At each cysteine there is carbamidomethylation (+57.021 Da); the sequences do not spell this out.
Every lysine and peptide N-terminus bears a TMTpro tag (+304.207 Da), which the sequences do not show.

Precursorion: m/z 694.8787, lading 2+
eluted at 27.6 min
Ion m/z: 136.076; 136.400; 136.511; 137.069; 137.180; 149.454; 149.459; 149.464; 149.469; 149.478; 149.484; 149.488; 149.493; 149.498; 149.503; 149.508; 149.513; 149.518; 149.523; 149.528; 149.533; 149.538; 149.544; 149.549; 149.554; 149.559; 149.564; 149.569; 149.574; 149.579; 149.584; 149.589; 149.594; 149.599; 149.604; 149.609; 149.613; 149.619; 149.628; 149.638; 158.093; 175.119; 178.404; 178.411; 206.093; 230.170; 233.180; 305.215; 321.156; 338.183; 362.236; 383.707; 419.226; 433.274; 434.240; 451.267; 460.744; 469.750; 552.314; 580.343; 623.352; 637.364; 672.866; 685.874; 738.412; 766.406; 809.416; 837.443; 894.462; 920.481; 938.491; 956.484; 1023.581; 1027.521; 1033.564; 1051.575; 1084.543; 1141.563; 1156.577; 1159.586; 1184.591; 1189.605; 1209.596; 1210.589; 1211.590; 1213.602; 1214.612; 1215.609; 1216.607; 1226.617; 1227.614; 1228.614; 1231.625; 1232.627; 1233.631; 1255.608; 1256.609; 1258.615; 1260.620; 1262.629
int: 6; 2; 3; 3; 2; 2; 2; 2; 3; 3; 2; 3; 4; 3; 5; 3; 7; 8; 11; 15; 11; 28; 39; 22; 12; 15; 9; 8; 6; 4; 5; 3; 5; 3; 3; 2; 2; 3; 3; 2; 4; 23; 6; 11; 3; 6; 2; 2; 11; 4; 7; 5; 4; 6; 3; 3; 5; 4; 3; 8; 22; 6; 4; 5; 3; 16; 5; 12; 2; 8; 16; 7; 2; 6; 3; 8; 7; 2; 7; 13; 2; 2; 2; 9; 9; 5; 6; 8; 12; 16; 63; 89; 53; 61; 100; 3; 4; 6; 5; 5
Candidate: GAFGEATLYR
How sure: near certain
Mods: only the fixed ones; Formula: C57[13C]7H98N14[15N]2O18; Error: +0.6 ppm; Intensity explained: 20%; Cleavages seen: 9 of 9; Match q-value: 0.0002; Protein: Serine/threonine-protein kinase Nek9 (NEK9, Q8TD19); Location: 61-70; Protein's organism: Homo sapiens; Observed mass: 1387.743 Da; Order taken from the database: none
Assignments:
- y1 +R, 175.119
- y2 +Y, 338.183
- y3 +L, 451.267
- y4 +T, 552.314
- y5 +A, 623.352
- y7 +GE, 809.416
- y8 +F, 956.484
- y9 +A, 1027.521
- b1 +G, 362.236
- b2 +A, 433.274
- b3 +F, 580.343
- b4 +G, 637.364
- b5 +E, 766.406
- b6 +A, 837.443
- b7 +T, 938.491
- b8 +L, 1051.575
- y1-NH3, 158.093
- y2-NH3, 321.156
- y3-NH3, 434.240
- b7-H2O, 920.481
- b8-H2O, 1033.564
- a5, 738.412
- a8, 1023.581
- parent-H2O^2, 685.874
- immonium Y, 136.076
- tag ion, 305.215

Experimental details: This sample is of Homo sapiens origin. The proteins underwent trypsin digestion. Run on Orbitrap Fusion Lumos, fragmented with HCD.